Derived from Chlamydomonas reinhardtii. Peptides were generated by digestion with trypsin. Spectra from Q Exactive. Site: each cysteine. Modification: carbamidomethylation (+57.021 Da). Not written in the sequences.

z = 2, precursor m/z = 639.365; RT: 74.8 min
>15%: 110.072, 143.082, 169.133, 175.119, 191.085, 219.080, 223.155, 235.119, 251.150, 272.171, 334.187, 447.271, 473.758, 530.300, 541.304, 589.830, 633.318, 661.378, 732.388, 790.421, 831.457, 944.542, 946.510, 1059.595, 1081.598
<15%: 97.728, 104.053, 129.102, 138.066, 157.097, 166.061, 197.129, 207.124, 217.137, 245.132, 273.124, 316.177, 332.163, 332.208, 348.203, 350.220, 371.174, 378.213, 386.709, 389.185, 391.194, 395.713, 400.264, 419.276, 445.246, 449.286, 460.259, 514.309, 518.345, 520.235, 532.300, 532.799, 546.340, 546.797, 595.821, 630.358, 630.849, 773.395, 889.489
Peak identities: 175.119 y1 +R, 391.194 y3 +TD, 520.235 y4 +E, 633.318 y5 +I, 732.388 y6 +V, 831.457 y7 +V, 944.542 y8 +L, 1081.598 y9 +H, 541.304 y9^2, 589.830 y10^2 +P, 197.129 b2 +VP, 334.187 b3 +H, 447.271 b4 +L, 546.340 b5 +V, 532.300 y9-H2O^2, 316.177 b3-H2O, 169.133 a2, 419.276 a4, 518.345 a5, 630.358 prec-H2O^2, 630.849 prec-NH3^2, 207.124 internal PH-CO, 223.155 internal HL-CO, 235.119 internal PH, 251.150 internal HL, 348.203 internal PHL, 350.220 internal HLV, 449.286 internal HLVV, 110.072 H immonium, 532.799 y9-H2O^2 M+1
Peptide: VPHLVVIETDR (confidence 0.99)
Modifications: none
Chemical formula: C57H96N16O17
Calculated monoisotopic mass: 1276.7139 Da
Explained intensity: 59%
Cleavages seen: 9 of 10
From protein: Large ribosomal subunit protein uL30m (CHLRE_05g234659v5, A0A2K3DSP9)
Protein positions: 59-69
Neutral mass: 1276.715 Da
Stretches of unproven order: T9-D10
Likely also present: SMLGVEFNKPR (2+), giving 219.080 b2, 272.171 y2, 332.163 b3, 389.185 b4, 400.264 y3, 514.309 y4, 661.378 y5, 790.421 y6, 889.489 y7, 946.510 y8, 1059.595 y9